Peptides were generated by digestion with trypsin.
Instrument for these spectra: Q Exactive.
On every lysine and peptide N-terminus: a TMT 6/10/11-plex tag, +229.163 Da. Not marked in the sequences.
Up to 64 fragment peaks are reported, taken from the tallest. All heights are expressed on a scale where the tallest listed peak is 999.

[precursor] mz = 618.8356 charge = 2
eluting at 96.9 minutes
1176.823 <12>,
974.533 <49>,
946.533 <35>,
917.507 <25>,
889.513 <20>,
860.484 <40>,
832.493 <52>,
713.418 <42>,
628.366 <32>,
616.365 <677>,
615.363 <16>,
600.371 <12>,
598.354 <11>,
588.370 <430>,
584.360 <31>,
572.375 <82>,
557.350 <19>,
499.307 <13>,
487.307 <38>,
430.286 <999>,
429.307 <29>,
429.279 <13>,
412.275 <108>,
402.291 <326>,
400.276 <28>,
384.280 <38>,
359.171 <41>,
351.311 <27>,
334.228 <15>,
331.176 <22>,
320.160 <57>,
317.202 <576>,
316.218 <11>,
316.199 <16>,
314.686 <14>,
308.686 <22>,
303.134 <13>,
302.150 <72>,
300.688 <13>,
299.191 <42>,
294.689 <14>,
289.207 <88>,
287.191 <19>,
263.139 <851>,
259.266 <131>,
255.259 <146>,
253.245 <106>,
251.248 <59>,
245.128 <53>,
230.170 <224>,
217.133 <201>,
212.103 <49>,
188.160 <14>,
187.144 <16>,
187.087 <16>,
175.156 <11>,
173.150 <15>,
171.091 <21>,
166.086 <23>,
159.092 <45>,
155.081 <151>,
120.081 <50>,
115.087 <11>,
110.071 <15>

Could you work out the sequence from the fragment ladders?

The precursor ion (m/z 618.8356, charge 2+) has a neutral mass of 1235.657 Da.

For the y series, read from the C-terminus and start from water plus a proton (19.018):
y1 166.086: +147.068 = F
y2 263.139: +97.053 = P
y3 320.160: +57.021 = G
From the final y ion to the whole peptide (MH+): 916.50 = a gap, left open

We read the b series from the N-terminus, starting from a proton (1.007):
b1 317.202: +316.195 = S with the terminal +229.16
b2 430.286: +113.084 = L/I
b3 616.365: +186.079 = W
b4 713.418: +97.053 = P
b5 860.484: +147.066 = F
b6 917.507: +57.023 = G
b7 974.533: +57.026 = G
Delta mass, final b ion to full peptide (MH+ minus water): 244.12 = possibly F + P, or L/I + M (order not shown)

The matched peptide is SLWPFGGPF, calculated mass 1235.654 Da. The steps do not tell L from I, so the letters chosen there are not shown by the ladders.

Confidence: 99%
Assignments:
| m/z | ion |
|---|---|
| 120.08 | immonium F |
| 155.08 | internal GP |
| 159.09 | immonium W |
| 166.09 | y(1) |
| 212.10 | internal GGP |
| 230.17 | whole tag |
| 245.13 | y(2)-H2O |
| 263.14 | y(2) |
| 289.21 | a(1) |
| 302.15 | y(3)-H2O |
| 317.20 | b(1) |
| 320.16 | y(3) |
| 359.17 | y(4)-H2O |
| 402.29 | a(2) |
| 412.28 | b(2)-H2O |
| 430.29 | b(2) |
| 588.37 | a(3) |
| 598.35 | b(3)-H2O |
| 616.37 | b(3) |
| 713.42 | b(4) |
| 832.49 | a(5) |
| 860.48 | b(5) |
| 889.51 | a(6) |
| 917.51 | b(6) |
| 946.53 | a(7) |
| 974.53 | b(7) |